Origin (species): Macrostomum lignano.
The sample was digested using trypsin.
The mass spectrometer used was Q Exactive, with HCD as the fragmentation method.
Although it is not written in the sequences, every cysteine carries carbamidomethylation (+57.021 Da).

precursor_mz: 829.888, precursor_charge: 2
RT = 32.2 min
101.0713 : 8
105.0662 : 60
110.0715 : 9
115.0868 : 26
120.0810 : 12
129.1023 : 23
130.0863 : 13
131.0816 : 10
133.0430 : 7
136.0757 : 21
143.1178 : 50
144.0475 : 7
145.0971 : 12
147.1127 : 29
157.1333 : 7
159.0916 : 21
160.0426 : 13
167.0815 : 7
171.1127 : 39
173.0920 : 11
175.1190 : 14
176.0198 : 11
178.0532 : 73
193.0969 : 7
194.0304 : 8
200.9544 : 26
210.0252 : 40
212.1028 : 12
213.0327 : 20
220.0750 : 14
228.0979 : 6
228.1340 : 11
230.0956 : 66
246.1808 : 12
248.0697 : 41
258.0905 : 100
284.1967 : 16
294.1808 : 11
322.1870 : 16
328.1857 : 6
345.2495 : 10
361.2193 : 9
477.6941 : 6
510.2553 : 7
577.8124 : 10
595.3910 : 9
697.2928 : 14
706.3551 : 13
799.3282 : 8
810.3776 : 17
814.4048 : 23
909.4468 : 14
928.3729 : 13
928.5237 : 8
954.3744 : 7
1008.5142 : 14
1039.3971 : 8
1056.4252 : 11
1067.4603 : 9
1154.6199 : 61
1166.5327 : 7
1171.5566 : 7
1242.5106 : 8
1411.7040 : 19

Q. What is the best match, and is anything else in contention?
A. SCPCPEGFEHIVVK (prob. 0.99)

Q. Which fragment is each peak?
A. 1154.62 = y10 | 248.07 = b2 | 147.11 = y1 | 129.10 = y1-H2O | 1411.70 = y12 | 220.08 = a2 | 697.29 = PEGFEH internal | 706.36 = y12^2 | 130.09 = y1-NH3 | 120.08 = F immonium | 246.18 = y2 | 577.81 = y10^2 | 345.25 = y3 | 110.07 = H immonium | 595.39 = y5 | 928.52 = y8 | 133.04 = C(cam) immonium

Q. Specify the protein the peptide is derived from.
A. VWFA domain-containing protein (A0A1I8H6R5), residues 276 to 289 (not unique: other genes encoding it, 10).